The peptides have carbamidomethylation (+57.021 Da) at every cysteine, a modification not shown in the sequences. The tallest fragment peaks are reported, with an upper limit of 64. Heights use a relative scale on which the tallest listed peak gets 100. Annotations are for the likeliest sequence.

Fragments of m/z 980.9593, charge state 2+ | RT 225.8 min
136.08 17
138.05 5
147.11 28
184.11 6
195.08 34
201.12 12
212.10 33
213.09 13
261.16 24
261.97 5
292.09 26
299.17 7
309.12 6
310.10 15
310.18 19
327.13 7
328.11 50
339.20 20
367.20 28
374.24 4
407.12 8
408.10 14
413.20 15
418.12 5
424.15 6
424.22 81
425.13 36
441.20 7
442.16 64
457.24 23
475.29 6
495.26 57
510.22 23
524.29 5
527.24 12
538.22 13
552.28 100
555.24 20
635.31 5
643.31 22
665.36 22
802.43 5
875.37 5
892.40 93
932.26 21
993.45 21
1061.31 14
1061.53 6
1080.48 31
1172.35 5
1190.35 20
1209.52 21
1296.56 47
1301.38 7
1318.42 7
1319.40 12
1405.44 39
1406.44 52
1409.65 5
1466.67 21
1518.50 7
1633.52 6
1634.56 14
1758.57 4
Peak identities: y1 +K = 147.11 | y2 +N = 261.16 | y3 +I = 374.24 | y4 +T = 475.29 | y5 +C = 635.31 | y7 +PC = 892.40 | y8 +T = 993.45 | y9 +S = 1080.48 | y10 +E = 1209.52 | y11 +S = 1296.56 | y12 +L = 1409.65 | y13 +G = 1466.67 | b4 = 367.20 | b5 +G = 424.22 | b6 +A = 495.26 | b7 +G = 552.28 | b8 +L = 665.36 | y7-NH3 = 875.37 | a4 = 339.20 | a7 = 524.29 | internal LS = 201.12 | internal LGAG = 299.17 | internal PCC = 418.12
Putative IDs:
* [Gln->pyro-Glu]-QAALGAGLSESTPCCTINK - 99%
Modified residues: cyclisation to pyroglutamate on the N-terminus | Elemental formula: C80H133N23O30S2 | Calculated monoisotopic mass: 1959.9030 Da | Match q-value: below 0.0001 | Observed mass: 1959.904 Da | Residues the ladder does not order: Q1-L4, P13-C14

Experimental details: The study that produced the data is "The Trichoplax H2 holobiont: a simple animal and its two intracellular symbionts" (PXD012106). Origin (species): Trichoplax sp. H2. The sample: material: whole animals. Peptides were produced with trypsin as the protease. Mass spectrometer: Q Exactive. Fragmentation method: HCD.